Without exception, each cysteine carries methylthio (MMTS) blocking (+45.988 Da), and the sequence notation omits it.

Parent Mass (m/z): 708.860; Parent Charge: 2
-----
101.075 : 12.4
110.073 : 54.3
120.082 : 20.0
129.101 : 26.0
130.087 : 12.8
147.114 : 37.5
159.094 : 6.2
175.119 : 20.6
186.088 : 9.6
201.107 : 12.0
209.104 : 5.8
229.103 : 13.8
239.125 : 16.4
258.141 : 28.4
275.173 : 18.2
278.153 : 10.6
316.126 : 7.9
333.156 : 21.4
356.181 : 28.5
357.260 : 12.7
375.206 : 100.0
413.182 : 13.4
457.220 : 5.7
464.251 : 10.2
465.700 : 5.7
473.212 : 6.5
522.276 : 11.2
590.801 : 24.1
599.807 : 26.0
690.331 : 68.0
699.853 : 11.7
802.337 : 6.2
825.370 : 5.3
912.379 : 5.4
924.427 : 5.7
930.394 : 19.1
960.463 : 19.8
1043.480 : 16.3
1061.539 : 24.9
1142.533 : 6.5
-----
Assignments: 110.07 (immonium H); 120.08 (immonium F); 129.10 (y1-H2O); 130.09 (y1-NH3); 147.11 (y1); 209.10 (internal-AH); 258.14 (y2-NH3); 275.17 (y2); 457.22 (b4); 465.70 (b8²⁺); 522.28 (y9-H2O²⁺); 590.80 (y10-H2O²⁺); 599.81 (y10²⁺); 699.85 (precursor-H2O²⁺); 802.34 (b7); 912.38 (b8-H2O); 930.39 (b8); 1043.48 (b9); 1061.54 (y9); 1142.53 (b10)
Interpretation: FAHTSEEQLVQK, 99%
Formula: C62H97N17O21
Calculated mass: 1415.7045 Da
Intensity explained: 48%
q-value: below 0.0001
Taxon: Gallus gallus
Precursor neutral mass: 1415.705 Da
Stretches of unproven order: F1-A2, S5-E7

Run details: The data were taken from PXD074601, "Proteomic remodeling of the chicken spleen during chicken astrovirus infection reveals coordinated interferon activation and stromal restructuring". This sample is of Gallus gallus origin. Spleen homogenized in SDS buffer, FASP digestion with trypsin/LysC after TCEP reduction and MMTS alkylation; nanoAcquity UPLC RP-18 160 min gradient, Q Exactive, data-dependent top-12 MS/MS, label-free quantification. Experimental condition: strain: specific-pathogen-free White Leghorn; material: spleen; time: 4 days post-infection. Digestion was done with trypsin. Acquisition instrument: Q Exactive.